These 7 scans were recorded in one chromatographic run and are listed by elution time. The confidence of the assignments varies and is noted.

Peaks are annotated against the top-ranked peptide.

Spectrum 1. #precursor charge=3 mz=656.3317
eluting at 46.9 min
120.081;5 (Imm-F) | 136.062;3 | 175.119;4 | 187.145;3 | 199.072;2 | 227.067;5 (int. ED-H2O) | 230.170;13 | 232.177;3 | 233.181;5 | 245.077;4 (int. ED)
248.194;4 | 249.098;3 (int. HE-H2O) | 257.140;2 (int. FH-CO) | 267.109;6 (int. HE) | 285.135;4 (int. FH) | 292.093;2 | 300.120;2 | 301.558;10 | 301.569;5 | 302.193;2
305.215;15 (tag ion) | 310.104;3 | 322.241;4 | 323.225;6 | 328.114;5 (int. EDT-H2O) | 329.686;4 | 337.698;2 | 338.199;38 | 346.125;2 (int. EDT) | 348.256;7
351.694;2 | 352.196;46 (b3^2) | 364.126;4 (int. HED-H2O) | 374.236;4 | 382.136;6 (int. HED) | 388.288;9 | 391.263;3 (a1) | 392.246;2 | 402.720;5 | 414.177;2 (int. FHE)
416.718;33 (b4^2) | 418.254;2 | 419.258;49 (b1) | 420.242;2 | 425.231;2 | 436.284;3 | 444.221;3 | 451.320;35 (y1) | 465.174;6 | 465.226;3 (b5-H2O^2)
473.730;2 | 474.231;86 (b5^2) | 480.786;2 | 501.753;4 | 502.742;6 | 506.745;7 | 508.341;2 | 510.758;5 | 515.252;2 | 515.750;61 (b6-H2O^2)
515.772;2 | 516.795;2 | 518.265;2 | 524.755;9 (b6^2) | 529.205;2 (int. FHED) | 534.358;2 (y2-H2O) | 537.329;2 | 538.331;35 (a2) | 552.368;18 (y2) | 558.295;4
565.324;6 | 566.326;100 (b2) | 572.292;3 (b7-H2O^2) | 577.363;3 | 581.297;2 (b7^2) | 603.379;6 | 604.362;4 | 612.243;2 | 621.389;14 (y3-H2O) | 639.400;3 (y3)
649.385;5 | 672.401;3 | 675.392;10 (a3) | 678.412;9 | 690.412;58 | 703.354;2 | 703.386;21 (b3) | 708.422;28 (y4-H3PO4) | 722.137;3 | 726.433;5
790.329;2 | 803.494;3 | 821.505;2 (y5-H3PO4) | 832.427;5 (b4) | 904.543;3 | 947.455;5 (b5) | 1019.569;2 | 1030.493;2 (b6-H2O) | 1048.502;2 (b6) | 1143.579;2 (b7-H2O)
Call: (+304.21)-NFHEDTLS(+79.97)STK(+304.21)
Probability: 0.70
Not ruled out: (+304.21)-NFHEDTLSS(+79.97)TK(+304.21) 0.15; (+304.21)-NFHEDT(+79.97)LSSTK(+304.21) 0.10
The fragments leave the site open.
Measured neutral mass: 1965.973 Da

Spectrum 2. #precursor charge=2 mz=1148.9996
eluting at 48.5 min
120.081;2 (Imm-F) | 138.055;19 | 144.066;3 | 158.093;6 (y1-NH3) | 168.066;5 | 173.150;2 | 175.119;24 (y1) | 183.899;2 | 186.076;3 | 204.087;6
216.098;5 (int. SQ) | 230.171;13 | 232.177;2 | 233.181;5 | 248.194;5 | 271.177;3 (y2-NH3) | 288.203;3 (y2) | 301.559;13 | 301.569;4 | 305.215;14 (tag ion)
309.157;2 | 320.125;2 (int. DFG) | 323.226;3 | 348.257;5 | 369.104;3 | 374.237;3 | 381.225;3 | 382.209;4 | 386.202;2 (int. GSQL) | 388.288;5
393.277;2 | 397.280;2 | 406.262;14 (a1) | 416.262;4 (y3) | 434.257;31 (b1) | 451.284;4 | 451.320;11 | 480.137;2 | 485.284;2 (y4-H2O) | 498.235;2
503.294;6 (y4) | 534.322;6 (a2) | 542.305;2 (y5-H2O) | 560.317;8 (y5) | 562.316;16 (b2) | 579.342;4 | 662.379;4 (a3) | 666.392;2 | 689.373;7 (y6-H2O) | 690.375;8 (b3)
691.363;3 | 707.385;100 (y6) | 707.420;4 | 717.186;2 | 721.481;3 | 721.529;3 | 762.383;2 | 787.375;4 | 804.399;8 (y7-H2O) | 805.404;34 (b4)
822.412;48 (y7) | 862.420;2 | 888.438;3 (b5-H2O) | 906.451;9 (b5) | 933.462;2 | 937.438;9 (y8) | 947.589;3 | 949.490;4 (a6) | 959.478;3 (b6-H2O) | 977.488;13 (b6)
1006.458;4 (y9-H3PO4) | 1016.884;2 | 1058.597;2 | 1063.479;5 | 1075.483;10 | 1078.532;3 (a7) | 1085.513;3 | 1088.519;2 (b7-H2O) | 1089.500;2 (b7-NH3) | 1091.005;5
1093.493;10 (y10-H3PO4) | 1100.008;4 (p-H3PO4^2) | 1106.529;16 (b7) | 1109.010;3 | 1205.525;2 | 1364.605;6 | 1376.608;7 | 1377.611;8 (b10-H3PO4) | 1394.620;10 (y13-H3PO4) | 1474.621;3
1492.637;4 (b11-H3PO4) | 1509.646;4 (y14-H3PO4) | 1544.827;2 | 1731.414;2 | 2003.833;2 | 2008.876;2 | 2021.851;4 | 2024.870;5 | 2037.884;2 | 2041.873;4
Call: (+304.21)-EQQDTAESS(+79.97)DDFGSQLR
Probability: 0.90
Not ruled out: (+304.21)-EQQDTAES(+79.97)SDDFGSQLR 0.05
The fragments leave the site open.
Elemental formula: C84[13C]7H143N24[15N]2O41P
Measured neutral mass: 2295.985 Da
Stretches of unproven order: S8-S9

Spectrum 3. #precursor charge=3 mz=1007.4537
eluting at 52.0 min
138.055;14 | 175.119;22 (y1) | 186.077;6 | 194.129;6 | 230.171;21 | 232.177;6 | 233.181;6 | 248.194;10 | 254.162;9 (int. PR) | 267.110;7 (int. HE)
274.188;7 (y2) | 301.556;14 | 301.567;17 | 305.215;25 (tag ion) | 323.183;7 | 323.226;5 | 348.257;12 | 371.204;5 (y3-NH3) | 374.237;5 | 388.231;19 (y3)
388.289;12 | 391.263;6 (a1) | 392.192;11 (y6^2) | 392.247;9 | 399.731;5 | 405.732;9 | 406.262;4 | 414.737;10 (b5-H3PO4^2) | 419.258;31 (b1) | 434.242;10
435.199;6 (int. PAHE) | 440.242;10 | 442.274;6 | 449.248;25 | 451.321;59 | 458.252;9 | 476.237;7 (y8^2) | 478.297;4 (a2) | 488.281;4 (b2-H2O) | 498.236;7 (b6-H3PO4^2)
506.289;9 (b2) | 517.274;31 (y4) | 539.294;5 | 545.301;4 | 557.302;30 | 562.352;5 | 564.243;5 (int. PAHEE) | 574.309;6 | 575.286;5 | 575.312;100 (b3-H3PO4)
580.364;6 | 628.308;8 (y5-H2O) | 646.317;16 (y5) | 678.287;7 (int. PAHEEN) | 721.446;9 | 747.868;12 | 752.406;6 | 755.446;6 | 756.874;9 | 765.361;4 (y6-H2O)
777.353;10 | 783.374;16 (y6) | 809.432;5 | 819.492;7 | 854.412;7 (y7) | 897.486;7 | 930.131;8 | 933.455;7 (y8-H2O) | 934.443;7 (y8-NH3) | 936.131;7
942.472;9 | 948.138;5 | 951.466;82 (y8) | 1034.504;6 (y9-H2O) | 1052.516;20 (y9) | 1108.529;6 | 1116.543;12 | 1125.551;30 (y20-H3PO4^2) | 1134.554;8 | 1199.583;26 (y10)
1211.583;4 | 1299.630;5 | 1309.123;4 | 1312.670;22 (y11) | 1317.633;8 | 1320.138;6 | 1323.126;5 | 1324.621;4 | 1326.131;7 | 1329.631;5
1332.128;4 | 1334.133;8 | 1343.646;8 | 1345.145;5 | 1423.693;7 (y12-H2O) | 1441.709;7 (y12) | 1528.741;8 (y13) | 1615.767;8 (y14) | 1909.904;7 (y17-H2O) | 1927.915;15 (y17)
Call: (+304.21)-NSS(+79.97)PRS(+79.97)PTNSSEIFTPAHEENVR
Probability: 0.75
Not ruled out: (+304.21)-NSS(+79.97)PRSPTNS(+79.97)SEIFTPAHEENVR 0.15
The fragments leave the site open.
Measured neutral mass: 3019.339 Da

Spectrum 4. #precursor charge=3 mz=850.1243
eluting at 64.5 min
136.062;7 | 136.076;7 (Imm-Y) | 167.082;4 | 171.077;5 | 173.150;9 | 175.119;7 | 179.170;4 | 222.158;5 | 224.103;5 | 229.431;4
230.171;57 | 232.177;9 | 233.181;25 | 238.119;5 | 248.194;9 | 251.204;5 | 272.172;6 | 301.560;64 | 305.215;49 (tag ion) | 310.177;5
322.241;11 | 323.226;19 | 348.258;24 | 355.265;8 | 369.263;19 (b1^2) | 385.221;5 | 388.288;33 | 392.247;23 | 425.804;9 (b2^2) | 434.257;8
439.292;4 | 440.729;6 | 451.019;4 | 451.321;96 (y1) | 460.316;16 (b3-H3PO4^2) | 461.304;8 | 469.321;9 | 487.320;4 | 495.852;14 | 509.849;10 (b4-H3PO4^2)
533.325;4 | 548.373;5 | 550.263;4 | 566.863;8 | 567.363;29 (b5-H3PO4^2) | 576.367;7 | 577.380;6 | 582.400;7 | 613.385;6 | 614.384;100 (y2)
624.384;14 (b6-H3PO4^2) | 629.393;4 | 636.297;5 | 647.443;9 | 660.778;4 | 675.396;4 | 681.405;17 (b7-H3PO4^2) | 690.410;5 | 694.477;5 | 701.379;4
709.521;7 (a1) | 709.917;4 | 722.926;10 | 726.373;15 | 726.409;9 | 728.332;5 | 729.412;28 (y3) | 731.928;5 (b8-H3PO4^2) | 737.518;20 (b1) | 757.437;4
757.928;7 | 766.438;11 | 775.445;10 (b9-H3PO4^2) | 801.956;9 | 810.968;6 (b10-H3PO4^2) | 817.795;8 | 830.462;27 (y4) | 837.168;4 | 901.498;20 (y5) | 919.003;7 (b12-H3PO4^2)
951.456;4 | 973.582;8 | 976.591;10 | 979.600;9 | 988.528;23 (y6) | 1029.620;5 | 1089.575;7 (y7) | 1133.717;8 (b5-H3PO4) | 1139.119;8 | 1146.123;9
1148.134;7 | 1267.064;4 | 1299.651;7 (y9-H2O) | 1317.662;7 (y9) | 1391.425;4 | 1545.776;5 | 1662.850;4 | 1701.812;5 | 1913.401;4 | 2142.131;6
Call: (+304.21)-K(+304.21)LS(+79.97)VDNNTSATDYK(+304.21)
Probability: 0.99
Elemental formula: C89[13C]21H182N21[15N]6O38P
Measured neutral mass: 2547.351 Da
Stretches of unproven order: S3-D5

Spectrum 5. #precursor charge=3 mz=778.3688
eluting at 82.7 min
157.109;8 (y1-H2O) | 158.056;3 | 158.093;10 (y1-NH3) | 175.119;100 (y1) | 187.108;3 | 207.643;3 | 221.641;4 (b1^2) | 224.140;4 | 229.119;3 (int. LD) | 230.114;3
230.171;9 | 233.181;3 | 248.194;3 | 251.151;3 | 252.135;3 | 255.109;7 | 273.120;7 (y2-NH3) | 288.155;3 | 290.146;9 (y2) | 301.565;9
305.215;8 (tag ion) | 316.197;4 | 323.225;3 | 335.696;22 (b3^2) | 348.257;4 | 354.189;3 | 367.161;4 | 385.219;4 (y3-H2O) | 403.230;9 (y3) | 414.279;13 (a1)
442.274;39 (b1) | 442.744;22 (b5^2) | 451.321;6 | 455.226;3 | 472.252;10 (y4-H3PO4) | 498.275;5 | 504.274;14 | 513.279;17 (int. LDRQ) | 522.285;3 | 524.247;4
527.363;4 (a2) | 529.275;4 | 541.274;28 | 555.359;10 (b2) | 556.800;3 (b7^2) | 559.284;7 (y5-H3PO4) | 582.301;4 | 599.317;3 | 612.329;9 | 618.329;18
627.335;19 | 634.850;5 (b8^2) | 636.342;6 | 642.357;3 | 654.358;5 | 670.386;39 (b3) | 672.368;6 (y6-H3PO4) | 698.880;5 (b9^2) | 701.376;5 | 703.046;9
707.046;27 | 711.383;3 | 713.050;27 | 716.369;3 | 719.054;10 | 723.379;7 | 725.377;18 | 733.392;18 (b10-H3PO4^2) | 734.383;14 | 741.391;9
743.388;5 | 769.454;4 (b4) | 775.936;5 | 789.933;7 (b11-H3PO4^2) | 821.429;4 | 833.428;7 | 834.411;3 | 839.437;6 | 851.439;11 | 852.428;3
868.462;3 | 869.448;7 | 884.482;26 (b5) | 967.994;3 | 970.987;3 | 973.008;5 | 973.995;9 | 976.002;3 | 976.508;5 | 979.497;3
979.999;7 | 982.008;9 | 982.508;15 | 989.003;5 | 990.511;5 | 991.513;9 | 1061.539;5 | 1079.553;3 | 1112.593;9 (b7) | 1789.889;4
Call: (+304.21)-HLDVDLDRQS(+79.97)LSS(+79.97)IDR
Probability: 0.90
Not ruled out: (+304.21)-HLDVDLDRQS(+79.97)LS(+79.97)SIDR 0.05
The fragments leave the site open.
Elemental formula: C85[13C]7H156N26[15N]2O38P2
Measured neutral mass: 2332.085 Da
Stretches of unproven order: L6-D7, S10-S13

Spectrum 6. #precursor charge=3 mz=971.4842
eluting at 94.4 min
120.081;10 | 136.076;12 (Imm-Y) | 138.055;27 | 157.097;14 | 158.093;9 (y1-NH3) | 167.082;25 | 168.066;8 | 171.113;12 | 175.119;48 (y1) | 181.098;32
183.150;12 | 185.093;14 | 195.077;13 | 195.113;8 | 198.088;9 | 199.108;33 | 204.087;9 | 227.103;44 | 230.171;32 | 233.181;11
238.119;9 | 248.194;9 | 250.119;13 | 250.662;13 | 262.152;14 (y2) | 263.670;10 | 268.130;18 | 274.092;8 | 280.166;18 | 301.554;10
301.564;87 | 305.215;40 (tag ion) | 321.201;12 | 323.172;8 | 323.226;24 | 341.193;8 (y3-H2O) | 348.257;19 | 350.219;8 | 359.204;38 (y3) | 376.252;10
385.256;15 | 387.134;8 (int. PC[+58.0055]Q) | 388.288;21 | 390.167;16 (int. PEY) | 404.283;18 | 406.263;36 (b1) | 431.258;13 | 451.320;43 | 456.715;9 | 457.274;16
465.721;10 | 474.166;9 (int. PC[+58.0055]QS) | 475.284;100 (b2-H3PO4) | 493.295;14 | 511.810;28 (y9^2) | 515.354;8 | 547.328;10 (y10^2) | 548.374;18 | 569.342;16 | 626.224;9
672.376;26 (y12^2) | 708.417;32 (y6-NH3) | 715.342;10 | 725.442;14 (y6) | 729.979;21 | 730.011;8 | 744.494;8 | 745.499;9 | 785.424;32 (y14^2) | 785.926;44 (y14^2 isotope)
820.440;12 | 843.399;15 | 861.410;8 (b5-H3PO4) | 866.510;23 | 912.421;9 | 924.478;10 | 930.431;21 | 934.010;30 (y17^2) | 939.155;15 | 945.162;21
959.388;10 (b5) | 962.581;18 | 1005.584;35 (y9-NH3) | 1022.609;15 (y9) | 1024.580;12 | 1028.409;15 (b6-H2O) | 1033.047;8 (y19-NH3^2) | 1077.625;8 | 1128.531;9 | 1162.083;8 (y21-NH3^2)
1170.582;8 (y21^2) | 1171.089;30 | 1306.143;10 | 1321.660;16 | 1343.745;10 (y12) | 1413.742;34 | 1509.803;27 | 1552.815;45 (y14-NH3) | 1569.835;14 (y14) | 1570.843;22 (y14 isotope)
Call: [+304.2071]-TS[+79.9663]PC[+58.0055]QSPTVPEYSAPSLPIRPSR
Probability: 0.90
Measured neutral mass: 2911.431 Da

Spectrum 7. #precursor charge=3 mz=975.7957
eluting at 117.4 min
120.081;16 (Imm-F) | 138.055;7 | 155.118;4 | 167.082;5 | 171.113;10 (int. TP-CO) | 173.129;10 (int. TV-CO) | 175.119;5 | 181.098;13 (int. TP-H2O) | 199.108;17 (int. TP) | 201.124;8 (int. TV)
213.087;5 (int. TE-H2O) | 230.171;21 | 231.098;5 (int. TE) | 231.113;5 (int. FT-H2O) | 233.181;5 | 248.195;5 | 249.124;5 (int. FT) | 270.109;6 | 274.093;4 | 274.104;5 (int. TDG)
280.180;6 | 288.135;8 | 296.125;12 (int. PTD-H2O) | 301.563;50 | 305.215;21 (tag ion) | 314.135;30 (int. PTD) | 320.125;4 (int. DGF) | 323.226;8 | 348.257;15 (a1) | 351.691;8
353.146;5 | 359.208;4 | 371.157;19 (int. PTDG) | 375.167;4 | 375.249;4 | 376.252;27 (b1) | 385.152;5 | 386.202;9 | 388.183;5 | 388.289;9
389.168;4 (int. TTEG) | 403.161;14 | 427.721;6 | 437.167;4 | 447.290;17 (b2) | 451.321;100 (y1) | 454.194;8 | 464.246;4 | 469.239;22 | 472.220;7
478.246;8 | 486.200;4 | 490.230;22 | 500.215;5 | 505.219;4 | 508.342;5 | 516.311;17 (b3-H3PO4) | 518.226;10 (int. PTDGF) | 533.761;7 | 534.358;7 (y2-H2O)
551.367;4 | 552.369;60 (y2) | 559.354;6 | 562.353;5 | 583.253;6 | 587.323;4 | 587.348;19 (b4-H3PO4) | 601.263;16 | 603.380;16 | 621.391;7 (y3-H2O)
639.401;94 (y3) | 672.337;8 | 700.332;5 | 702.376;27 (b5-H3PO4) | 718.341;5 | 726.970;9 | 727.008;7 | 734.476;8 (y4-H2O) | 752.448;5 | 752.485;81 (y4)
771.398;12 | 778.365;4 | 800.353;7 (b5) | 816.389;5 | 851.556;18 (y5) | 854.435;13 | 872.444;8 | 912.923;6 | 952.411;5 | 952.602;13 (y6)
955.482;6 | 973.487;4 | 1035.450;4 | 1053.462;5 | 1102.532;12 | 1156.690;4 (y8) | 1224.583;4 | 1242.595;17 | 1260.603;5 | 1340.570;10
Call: (+304.21)-AAS(+79.97)ADS(+79.97)TTEGTPTDGFTVLSTK(+304.21)
Probability: 0.35
Not ruled out: (+304.21)-AAS(+79.97)ADSTTEGT(+79.97)PTDGFTVLSTK(+304.21) 0.30; (+304.21)-AAS(+79.97)ADST(+79.97)TEGTPTDGFTVLSTK(+304.21) 0.20; (+304.21)-AAS(+79.97)ADSTT(+79.97)EGTPTDGFTVLSTK(+304.21) 0.10
The fragments leave the site open.
Measured neutral mass: 2924.365 Da

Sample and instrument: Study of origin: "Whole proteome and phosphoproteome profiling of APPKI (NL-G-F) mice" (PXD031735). The sample originates from Mus musculus. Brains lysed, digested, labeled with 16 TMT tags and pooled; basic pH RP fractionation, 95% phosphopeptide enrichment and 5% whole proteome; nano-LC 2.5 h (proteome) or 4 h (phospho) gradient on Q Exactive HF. Conditions of this sample: material: brain. The proteins underwent trypsin digestion. Note that the data were acquired on Q Exactive HF with HCD fragmentation.